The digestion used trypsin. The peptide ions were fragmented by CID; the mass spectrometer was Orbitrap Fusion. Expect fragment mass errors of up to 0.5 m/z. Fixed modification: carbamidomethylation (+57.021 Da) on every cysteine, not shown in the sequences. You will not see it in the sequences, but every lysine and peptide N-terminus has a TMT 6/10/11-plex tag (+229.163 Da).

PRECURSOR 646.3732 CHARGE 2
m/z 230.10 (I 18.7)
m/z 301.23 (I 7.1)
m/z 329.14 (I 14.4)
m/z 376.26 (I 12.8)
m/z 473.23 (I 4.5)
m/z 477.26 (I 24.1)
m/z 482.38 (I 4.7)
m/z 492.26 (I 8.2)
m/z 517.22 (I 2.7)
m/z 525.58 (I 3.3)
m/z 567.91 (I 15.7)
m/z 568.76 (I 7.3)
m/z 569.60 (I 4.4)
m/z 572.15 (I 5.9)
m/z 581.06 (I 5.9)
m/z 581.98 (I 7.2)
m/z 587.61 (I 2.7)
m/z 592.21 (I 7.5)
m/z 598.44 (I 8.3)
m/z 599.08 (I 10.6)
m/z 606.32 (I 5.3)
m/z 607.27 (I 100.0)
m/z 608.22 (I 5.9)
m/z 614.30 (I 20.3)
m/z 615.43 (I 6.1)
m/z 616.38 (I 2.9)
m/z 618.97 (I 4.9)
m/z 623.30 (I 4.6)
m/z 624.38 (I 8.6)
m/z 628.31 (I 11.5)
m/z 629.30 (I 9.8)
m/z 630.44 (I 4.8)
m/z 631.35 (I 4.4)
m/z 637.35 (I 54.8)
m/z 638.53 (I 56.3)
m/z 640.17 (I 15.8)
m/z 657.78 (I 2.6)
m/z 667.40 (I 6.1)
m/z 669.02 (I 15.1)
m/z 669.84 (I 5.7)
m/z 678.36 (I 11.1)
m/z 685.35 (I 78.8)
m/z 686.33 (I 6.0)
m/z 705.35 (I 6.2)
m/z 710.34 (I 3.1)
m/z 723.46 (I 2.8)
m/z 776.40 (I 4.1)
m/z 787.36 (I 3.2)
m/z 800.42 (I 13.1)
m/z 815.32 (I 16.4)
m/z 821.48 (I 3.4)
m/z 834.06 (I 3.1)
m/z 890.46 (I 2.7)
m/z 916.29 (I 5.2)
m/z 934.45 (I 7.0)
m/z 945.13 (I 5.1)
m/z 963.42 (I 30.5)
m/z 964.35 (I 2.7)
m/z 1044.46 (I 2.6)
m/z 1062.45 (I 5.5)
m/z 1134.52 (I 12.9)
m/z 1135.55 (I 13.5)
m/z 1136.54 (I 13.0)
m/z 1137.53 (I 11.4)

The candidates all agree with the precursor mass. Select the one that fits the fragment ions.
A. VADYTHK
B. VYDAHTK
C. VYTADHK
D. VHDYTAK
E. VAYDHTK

Best fit: B
Number of matched b and y ions: 7 for A, 13 for B, 8 for C, 6 for D and 9 for E.

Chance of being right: 99%
Peak labels:
376.26 → y1
477.26 → y2
614.30 → y3
685.35 → y4
800.42 → y5
963.42 → y6
482.38 → y6^2+
329.14 → b1
492.26 → b2
607.27 → b3
678.36 → b4
815.32 → b5
916.29 → b6
667.40 → y4-H2O
301.23 → a1
787.36 → a5
637.35 → precursor-H2O^2+
608.22 → b3 13C
615.43 → y3 13C
686.33 → y4 13C
964.35 → y6 13C